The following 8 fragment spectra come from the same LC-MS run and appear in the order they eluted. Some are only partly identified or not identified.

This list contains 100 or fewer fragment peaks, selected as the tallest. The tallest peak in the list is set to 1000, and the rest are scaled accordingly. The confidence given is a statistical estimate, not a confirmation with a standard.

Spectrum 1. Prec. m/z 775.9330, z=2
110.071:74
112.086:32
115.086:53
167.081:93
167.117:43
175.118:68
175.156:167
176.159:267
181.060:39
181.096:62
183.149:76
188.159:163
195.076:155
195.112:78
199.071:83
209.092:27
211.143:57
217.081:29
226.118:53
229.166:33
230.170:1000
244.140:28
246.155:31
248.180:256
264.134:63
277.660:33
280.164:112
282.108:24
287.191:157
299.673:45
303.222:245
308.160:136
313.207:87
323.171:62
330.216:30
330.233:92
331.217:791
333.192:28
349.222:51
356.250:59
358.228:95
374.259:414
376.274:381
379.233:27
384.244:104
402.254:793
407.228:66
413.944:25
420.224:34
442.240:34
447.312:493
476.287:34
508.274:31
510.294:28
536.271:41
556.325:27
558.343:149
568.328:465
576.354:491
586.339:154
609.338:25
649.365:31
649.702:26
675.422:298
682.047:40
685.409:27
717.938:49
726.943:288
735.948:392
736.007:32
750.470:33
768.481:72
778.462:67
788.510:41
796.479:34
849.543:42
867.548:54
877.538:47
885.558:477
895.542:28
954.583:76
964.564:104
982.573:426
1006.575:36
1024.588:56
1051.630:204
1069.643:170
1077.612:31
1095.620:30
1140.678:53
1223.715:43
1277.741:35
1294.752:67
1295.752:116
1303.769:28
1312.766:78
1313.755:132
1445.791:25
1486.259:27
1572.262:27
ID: (+229.16)-TAPS(+79.97)PLVEAK(+229.16) (99%)
Mods: a TMT 6/10/11-plex tag on the N-terminus, phosphorylation on S4 and a TMT 6/10/11-plex tag on K10
Elemental formula: C61[13C]8H118N13[15N]2O22P
Protein's organism: Homo sapiens
Precursor neutral mass: 1549.851 Da
Assignments:
376.274  y1
447.312  y2
576.354  y3
675.422  y4
788.510  y5
885.558  y6
331.217  b1
402.254  b2
558.343  y3-18
867.548  y6-18
954.583  y7-98
1051.630  y8-98
384.244  b2-18
568.328  b4-98
778.462  b6-98
877.538  b7-98
1006.575  b8-98
1077.612  b9-98
303.222  a1
374.259  a2
726.943  prec-98^2
183.149  internal PL-28
211.143  internal PL
510.294  internal PLVEA
230.170  whole tag

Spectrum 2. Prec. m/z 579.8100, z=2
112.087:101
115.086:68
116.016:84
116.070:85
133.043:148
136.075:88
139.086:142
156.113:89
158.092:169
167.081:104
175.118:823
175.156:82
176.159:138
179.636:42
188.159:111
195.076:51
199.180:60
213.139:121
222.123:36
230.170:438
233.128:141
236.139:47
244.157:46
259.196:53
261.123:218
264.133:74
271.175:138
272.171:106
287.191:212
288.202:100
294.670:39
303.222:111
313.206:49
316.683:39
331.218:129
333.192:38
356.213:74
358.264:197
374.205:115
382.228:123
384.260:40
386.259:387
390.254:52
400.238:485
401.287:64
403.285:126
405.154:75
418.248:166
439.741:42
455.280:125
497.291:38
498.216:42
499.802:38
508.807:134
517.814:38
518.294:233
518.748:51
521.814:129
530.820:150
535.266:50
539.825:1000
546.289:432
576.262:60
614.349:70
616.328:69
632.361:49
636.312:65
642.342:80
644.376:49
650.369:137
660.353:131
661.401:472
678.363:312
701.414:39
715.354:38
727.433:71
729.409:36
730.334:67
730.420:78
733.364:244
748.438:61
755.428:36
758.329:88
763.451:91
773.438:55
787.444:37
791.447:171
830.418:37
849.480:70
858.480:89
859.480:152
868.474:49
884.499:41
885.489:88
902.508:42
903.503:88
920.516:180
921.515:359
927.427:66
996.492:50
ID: (+229.16)-TS(+79.97)PYILR (98%)
Mods: a TMT 6/10/11-plex tag on the N-terminus and phosphorylation on S2
Elemental formula: C47[13C]4H85N11[15N]O16P
Protein's organism: Homo sapiens
Precursor neutral mass: 1157.605 Da
Assignments:
175.118  y1
288.202  y2
401.287  y3
661.401  y5
331.218  b1
498.216  b2
758.329  b4
158.092  y1-17
271.175  y2-17
384.260  y3-17
644.376  y5-17
730.420  y6-98
400.238  b2-98
497.291  b3-98
660.353  b4-98
773.438  b5-98
303.222  a1
730.334  a4
530.820  prec-98^2
374.205  internal PYI
112.087  R-17 immonium
136.075  Y immonium
230.170  whole tag

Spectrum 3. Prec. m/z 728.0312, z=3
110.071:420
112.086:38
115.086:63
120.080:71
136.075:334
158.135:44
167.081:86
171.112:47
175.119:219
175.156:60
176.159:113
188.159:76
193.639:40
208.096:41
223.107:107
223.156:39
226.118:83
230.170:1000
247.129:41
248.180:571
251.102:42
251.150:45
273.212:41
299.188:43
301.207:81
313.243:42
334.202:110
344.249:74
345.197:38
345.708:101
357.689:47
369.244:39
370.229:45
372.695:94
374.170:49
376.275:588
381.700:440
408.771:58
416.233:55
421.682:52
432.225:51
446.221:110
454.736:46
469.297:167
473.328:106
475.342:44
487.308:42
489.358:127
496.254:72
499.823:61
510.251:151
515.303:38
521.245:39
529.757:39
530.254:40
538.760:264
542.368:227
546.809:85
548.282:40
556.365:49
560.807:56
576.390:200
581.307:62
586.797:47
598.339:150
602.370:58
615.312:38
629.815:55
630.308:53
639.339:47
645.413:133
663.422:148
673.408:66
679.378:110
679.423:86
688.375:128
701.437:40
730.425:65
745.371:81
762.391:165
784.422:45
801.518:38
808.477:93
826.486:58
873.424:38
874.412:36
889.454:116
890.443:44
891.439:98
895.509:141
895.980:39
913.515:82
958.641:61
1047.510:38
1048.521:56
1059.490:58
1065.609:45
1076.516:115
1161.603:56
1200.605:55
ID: (+229.16)-RSSSDEQGLS(+79.97)YSSLK(+229.16) (99%)
Mods: a TMT 6/10/11-plex tag on the N-terminus, phosphorylation on S10 and a TMT 6/10/11-plex tag on K15
Elemental formula: C83[13C]8H151N22[15N]2O35P
Protein's organism: Homo sapiens
Precursor neutral mass: 2181.072 Da
Assignments:
376.275  y1
489.358  y2
576.390  y3
663.422  y4
826.486  y5
193.639  b1^2
762.391  b5
381.700  b5^2
891.439  b6
446.221  b6^2
510.251  b7^2
1076.516  b8
538.760  b8^2
645.413  y4-18
808.477  y5-18
895.509  y6-98
1065.609  y8-98
745.371  b5-17
372.695  b5-18^2
873.424  b6-18
874.412  b6-17
1059.490  b8-17
529.757  b8-18^2
629.815  b10-98^2
1048.521  a8
112.086  R-17 immonium
136.075  Y immonium
230.170  whole tag
530.254  b8-18^2 isotope

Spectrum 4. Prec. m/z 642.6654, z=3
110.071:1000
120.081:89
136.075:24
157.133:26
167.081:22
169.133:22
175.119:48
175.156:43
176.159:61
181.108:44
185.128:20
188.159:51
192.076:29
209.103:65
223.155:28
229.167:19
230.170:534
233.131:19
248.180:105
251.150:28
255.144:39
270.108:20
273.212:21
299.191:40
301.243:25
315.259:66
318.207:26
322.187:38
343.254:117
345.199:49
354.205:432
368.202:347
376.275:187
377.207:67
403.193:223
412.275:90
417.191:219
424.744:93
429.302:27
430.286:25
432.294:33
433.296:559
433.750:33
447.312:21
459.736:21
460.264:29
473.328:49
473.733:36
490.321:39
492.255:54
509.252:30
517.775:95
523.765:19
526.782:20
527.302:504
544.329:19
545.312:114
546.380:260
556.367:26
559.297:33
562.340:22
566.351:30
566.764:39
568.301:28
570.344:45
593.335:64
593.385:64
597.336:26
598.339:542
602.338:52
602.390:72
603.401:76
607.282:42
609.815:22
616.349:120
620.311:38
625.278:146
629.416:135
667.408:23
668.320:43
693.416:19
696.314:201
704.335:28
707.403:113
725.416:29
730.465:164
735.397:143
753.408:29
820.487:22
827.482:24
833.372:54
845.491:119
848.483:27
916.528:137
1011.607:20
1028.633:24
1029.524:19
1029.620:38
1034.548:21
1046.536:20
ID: (+229.16)-IS(+79.97)DAHLADTM(+15.99)IGK(+229.16) (99%)
Mods: a TMT 6/10/11-plex tag on the N-terminus, phosphorylation on S2, oxidation on M10 and a TMT 6/10/11-plex tag on K13
Elemental formula: C74[13C]8H139N18[15N]2O28PS
Protein's organism: Homo sapiens
Precursor neutral mass: 1924.974 Da
Assignments:
376.275  y1
433.296  y2
546.380  y3
693.416  y4
343.254  b1
625.278  b3
696.314  b4
833.372  b5
417.191  b5^2
473.733  b6^2
509.252  b7^2
566.764  b8^2
629.416  y4-64
730.465  y5-64
845.491  y6-64
916.528  y7-64
412.275  b2-98
527.302  b3-98
598.339  b4-98
735.397  b5-98
368.202  b5-98^2
848.483  b6-98
424.744  b6-98^2
460.264  b7-98^2
1034.548  b8-98
517.775  b8-98^2
568.301  b9-98^2
315.259  a1
668.320  a4
157.133  internal LA-28
181.108  internal AH-28
185.128  internal LA
209.103  internal AH
223.155  internal HL-28
251.150  internal HL
322.187  internal AHL
110.071  H immonium
230.170  whole tag

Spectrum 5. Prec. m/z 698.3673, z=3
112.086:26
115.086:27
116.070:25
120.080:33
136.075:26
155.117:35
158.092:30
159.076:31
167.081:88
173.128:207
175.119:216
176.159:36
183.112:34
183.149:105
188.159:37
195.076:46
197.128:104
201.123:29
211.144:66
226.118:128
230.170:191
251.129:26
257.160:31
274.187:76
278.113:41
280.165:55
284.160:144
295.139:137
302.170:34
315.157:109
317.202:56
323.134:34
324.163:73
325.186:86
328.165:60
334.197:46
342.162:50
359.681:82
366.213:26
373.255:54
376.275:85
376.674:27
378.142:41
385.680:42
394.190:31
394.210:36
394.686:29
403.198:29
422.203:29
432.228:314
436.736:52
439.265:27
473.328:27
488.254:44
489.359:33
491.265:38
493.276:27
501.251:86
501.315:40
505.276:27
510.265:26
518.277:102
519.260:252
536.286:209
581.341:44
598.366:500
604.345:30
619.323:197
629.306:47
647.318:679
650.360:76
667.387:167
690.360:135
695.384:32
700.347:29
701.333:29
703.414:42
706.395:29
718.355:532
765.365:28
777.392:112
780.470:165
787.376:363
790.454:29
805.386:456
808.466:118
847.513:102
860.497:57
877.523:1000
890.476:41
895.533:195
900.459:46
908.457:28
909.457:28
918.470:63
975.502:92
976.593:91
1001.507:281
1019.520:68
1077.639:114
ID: (+229.16)-SDSQASLTVPLS(+79.97)PQVVR (99%)
Mods: a TMT 6/10/11-plex tag on the N-terminus and phosphorylation on S12
Elemental formula: C84[13C]4H151N23[15N]O32P
Protein's organism: Homo sapiens
Precursor neutral mass: 2092.080 Da
Assignments:
175.119  y1
274.187  y2
373.255  y3
501.315  y4
598.366  y5
765.365  y6
975.502  y8
488.254  y8^2
317.202  b1
432.228  b2
519.260  b3
647.318  b4
718.355  b5
805.386  b6
918.470  b7
1019.520  b8
158.092  y1-17
257.160  y2-17
581.341  y5-17
667.387  y6-98
334.197  y6-98^2
780.470  y7-98
877.523  y8-98
439.265  y8-98^2
976.593  y9-98
1077.639  y10-98
501.251  b3-18
629.306  b4-18
700.347  b5-18
701.333  b5-17
787.376  b6-18
900.459  b7-18
1001.507  b8-18
491.265  a3
619.323  a4
690.360  a5
777.392  a6
890.476  a7
159.076  internal AS
173.128  internal SL-28
183.112  internal SL-18
183.149  internal PL-28
197.128  internal VP
201.123  internal SL
211.144  internal PL
226.118  internal PQ
284.160  internal SLT-18
302.170  internal SLT
325.186  internal PQV
378.142  internal PLS(+79.97)
112.086  R-17 immonium
230.170  whole tag

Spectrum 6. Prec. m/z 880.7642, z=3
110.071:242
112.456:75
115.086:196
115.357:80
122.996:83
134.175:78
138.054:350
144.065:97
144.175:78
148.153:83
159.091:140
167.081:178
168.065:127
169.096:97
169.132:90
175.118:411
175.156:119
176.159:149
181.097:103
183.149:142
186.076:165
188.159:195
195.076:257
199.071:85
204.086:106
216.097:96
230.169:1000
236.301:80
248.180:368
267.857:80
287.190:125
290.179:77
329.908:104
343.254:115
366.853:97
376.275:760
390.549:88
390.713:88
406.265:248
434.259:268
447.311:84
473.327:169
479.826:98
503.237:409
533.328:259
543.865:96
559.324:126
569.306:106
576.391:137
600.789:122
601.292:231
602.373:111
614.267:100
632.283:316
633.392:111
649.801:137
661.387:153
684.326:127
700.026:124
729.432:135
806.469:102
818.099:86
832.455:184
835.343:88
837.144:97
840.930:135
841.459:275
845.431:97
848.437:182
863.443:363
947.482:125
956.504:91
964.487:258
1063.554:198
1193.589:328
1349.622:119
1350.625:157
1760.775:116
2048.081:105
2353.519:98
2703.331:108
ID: (+229.16)-GFVQSDTVLPS(+79.97)PIRSDEPAC(+57.02)R (95%)
Mods: a TMT 6/10/11-plex tag on the N-terminus, phosphorylation on S11 and carbamidomethylation on C20
Elemental formula: C107[13C]4H180N30[15N]O39PS
Protein's organism: Homo sapiens
Precursor neutral mass: 2639.271 Da
Assignments:
175.118  y1
503.237  y4
632.283  y5
600.789  y10^2
287.190  b1
434.259  b2
533.328  b3
661.387  b4
863.443  b6
964.487  b7
1063.554  b8
947.482  b15^2
614.267  y5-18
1760.775  y15-17
845.431  b6-18
406.265  a2
633.392  a4
569.306  internal PIRSD
230.169  whole tag

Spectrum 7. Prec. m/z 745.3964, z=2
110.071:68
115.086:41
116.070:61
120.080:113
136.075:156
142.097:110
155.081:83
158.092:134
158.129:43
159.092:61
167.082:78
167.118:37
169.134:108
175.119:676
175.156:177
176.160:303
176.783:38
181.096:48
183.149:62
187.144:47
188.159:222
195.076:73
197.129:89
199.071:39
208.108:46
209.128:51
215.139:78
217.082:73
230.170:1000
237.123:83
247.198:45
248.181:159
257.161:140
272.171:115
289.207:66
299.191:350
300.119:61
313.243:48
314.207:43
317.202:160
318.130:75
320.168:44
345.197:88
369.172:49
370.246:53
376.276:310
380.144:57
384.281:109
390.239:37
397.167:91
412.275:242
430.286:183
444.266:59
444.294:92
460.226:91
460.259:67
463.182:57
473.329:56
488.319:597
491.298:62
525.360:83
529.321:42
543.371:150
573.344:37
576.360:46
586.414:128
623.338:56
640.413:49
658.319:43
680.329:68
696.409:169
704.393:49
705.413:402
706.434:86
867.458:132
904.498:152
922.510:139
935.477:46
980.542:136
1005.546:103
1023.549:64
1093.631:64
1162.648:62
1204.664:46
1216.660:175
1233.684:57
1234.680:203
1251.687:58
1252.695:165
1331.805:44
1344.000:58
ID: (+229.16)-S(+79.97)LIYTDTLVR (99%)
Mods: a TMT 6/10/11-plex tag on the N-terminus and phosphorylation on S1
Elemental formula: C61[13C]4H110N14[15N]O22P
Protein's organism: Homo sapiens
Precursor neutral mass: 1488.778 Da
Assignments:
175.119  y1
488.319  y4
704.393  y6
867.458  y7
980.542  y8
1093.631  y9
397.167  b1
623.338  b3
158.092  y1-17
257.161  y2-17
370.246  y3-17
412.275  b2-98
525.360  b3-98
904.498  b6-98
1005.546  b7-98
369.172  a1
696.409  prec-98^2
300.119  internal TDT-18
314.207  internal TLV
318.130  internal TDT
380.144  internal YTD
390.239  internal LIY
136.075  Y immonium
230.170  whole tag

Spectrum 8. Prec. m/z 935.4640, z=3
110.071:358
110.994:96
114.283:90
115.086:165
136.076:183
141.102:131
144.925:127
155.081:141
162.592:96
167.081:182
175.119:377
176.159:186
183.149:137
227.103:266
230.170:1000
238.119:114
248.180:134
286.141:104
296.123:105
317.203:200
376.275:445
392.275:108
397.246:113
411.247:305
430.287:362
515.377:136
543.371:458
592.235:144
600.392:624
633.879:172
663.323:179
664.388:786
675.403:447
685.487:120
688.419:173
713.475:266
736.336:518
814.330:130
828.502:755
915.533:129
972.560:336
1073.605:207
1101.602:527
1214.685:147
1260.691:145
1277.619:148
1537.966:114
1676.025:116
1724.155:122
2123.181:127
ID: (+229.16)-SLLGLDSGELQSGPESSSS(+79.97)PGVHVR (65%); else (+229.16)-SLLGLDSGELQSGPESSS(+79.97)SPGVHVR (10%); else (+229.16)-SLLGLDSGELQSGPESS(+79.97)SSPGVHVR (10%); else (+229.16)-SLLGLDSGELQSGPES(+79.97)SSSPGVHVR (10%)
The fragments leave the site open.
Protein's organism: Homo sapiens
Precursor neutral mass: 2803.370 Da
Assignments for the leading candidate:
175.119  y1
411.247  y3
664.388  y6
317.203  b1
430.287  b2
543.371  b3
600.392  b4
713.475  b5
828.502  b6
915.533  b7
972.560  b8
1101.602  b9
1214.685  b10
1277.619  y13-98
515.377  a3
685.487  a5
1073.605  a9
155.081  internal GP
227.103  internal PE
286.141  internal GLD
110.071  H immonium
230.170  whole tag

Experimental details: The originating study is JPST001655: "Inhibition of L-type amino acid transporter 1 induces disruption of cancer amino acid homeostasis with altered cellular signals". The sample is from Homo sapiens. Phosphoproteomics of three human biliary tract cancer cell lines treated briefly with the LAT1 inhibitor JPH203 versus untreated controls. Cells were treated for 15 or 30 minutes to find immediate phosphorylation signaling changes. Sample conditions: material: biliary tract cancer cells; strain: KKU-100; time: 30 min; extract: Fe(III)-IMAC phosphopeptide enrichment. Digestion protease: trypsin. Spectra were acquired on Q Exactive.